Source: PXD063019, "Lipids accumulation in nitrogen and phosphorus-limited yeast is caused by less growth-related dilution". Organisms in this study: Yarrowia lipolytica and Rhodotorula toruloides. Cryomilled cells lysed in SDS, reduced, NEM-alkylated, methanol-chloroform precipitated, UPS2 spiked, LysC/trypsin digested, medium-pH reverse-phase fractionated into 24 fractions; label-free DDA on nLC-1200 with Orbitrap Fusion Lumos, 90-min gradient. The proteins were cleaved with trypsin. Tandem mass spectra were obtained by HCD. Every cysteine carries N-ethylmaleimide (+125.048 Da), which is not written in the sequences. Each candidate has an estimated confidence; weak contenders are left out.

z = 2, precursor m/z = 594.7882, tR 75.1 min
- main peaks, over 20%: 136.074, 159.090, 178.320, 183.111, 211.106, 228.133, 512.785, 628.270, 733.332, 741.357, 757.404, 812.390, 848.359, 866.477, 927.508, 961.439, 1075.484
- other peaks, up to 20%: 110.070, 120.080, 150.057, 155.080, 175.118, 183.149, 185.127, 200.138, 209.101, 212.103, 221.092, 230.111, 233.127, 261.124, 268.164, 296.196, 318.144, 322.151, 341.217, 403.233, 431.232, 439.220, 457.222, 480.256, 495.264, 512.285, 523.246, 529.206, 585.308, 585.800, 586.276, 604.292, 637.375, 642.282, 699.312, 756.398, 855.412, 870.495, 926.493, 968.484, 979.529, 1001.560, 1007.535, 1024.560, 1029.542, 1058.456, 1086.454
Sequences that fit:
* LNIDEFHVAM (99%)
Mods: none; Formula: C53H81N13O16S; Calculated mass: 1187.5645 Da; Precursor mass error: -2.2 ppm; Matched intensity: 37%; Backbone bonds with an ion: 8 of 9; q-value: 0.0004; Cleavage: one end was not made by the enzyme; Order taken from the database: H7-V8
Annotated peaks:
H immonium: 110.070
F immonium: 120.080
y1: 150.057
a2: 200.138
b2-NH3: 211.106
y2: 221.092
b2: 228.133
b3: 341.217
b4-NH3: 439.220
y4: 457.222
internal-DEFH: 529.206
prec-NH3^2: 586.276
y5: 604.292
y6: 733.332
y7: 848.359
y8: 961.439
b8: 968.484
y9-NH3: 1058.456
y9: 1075.484